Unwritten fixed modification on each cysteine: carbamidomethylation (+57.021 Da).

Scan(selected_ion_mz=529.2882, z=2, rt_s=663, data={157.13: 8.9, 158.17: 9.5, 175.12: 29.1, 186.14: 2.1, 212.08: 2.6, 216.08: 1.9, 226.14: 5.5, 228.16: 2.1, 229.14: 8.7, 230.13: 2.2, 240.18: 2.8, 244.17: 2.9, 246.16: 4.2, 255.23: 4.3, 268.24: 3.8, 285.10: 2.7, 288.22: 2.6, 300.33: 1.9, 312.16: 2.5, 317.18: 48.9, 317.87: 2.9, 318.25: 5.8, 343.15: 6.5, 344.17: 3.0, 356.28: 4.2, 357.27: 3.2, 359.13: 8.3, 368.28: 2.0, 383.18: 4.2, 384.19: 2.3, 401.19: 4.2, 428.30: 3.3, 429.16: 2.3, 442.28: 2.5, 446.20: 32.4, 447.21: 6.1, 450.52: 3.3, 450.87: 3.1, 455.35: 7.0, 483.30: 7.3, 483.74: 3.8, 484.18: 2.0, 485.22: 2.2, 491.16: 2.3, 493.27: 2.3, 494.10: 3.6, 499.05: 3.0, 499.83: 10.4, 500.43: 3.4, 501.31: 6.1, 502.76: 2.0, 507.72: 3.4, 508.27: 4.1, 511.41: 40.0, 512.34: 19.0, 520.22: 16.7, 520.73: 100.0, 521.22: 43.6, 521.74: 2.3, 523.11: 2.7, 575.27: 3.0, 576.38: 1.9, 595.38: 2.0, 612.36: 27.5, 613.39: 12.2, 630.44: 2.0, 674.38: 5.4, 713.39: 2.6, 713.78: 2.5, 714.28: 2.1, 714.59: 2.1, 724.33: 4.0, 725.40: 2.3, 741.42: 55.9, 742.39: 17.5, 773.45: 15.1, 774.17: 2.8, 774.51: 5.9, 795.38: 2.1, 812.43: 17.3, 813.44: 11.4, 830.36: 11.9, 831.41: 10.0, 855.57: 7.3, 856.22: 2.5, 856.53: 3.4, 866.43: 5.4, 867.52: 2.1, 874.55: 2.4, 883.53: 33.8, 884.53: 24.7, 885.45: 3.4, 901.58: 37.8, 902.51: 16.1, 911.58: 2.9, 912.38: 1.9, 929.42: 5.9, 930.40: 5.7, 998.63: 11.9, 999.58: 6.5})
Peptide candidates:
#1 RQVVEEAAR 99%
Chemical formula: C43H76N16O15
Monoisotopic mass: 1056.5676 Da
Error: -5.4 ppm
Intensity explained: 66%
Cleavages seen: 8 of 8
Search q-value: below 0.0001
Observed mass: 1056.562 Da
Peak annotations:
175.12  y1
246.16  y2
317.18  y3
446.20  y4
575.27  y5
674.38  y6
773.45  y7
901.58  y8
285.10  b2
483.30  b4
612.36  b5
741.42  b6
812.43  b7
883.53  b8
157.13  y1-18
158.17  y1-17
228.16  y2-18
229.14  y2-17
428.30  y4-18
268.24  b2-17
595.38  b5-17
724.33  b6-17
795.38  b7-17
866.43  b8-17
356.28  a3
455.35  a4
520.73  prec-18(2+)
521.22  prec-17(2+)
447.21  y4+i
613.39  b5+i
725.40  b6-17+i
742.39  b6+i
813.44  b7+i
867.52  b8-17+i
884.53  b8+i
902.51  y8+i

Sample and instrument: Organism(s): Prymnesium parvum. Conditions of this sample: strain: 12B1; material: lyophilized cell pellet; extract: tryptic peptides (urea/SDS lysate). Cleavage enzyme: trypsin. Tandem mass spectra were obtained on Orbitrap Fusion by means of CID fragmentation. Fragment m/z values are accurate only to about 0.5.